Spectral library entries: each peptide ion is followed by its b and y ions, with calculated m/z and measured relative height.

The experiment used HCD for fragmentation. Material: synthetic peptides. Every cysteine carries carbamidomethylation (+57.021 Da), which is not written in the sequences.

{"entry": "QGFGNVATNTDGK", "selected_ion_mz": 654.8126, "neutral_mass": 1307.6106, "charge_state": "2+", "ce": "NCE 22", "mz": [147.113,186.087,204.134,319.161,333.156,390.177,403.206,420.209,460.228,488.738,504.220,534.252,562.273,590.783,603.289,635.299,674.326,706.337,775.373,805.405,889.416,919.448,976.469,990.464,1105.491,1123.538,1162.512,1180.559], "intensity": [23,96,172,75,163,31,6,83,12,28,43,176,92,30,79,484,29,999,10,260,8,99,230,5,48,87,11,46], "label": ["y1","b2","y2","y3","b3","b4","y8++","y4","y9++","y10++","b5","y5","y11++","y12++","b6","y6","b7","y7","b8","y8","b9","y9","y10","b10","b11","y11","b12","y12"]}

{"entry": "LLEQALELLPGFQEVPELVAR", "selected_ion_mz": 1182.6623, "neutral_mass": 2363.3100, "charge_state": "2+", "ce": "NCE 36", "mz": [175.119,227.175,246.156,345.224,356.218,458.309,484.277,555.314,668.398,684.404,783.472,797.440,912.515,1040.573,1187.642,1244.663,1341.716,1454.800,1567.884,1696.927,1810.011], "intensity": [149,139,36,34,116,122,42,116,73,251,167,60,42,39,19,71,999,155,80,53,16], "label": ["y1","b2","y2","y3","b3","y4","b4","b5","b6","y6","y7","b7","y8","y9","y10","y11","y12","y13","y14","y15","y16"]}

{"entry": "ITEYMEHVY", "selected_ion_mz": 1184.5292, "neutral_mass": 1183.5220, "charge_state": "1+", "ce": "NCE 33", "mz": [182.081,215.139,281.150,344.182,418.208,507.245,547.251,638.285,678.292,767.328,841.355,904.387,970.398,1003.455,1071.445], "intensity": [11,63,57,174,674,165,118,112,115,243,85,999,35,419,43], "label": ["y1","b2","y2","b3","y3","b4","y4","b5","y5","b6","y6","b7","y7","b8","y8"]}